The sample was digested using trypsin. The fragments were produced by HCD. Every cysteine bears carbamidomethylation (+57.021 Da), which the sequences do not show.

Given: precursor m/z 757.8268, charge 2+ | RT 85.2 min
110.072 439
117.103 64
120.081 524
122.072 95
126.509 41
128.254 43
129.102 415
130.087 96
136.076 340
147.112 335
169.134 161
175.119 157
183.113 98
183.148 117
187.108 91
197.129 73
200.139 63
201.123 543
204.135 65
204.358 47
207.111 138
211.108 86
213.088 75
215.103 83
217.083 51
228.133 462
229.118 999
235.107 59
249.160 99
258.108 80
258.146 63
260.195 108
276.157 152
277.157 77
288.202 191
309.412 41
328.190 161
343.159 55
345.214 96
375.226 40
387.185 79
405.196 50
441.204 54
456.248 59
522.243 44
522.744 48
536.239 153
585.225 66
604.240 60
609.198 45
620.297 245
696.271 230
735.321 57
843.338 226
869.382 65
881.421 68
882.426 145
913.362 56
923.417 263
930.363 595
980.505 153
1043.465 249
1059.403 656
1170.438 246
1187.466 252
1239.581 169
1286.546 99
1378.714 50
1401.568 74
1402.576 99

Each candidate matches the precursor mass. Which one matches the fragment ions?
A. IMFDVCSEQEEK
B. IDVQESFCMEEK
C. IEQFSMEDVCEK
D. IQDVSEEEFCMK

Candidate B, IDVQESFCMEEK.

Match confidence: 99%
Interpreted peaks:
immonium F 120.081
y1-H2O 129.102
y1-NH3 130.087
y1 147.112
int. DV-CO 187.108
int. VQ-CO 200.139
a2 201.123
int. SF-CO 207.111
b2-H2O 211.108
int. DV 215.103
int. ES 217.083
int. VQ 228.133
b2 229.118
int. SF 235.107
int. QE 258.108
y2-H2O 258.146
y2 276.157
b3 328.190
int. DVQ 343.159
y3-H2O 387.185
y3 405.196
b4 456.248
y4 536.239
y9-H2O++ 585.225
y5 696.271
y6 843.338
y7 930.363
y8 1059.403
y9-NH3 1170.438
y9 1187.466
y10 1286.546
y11 1401.568
y11 iso1 1402.576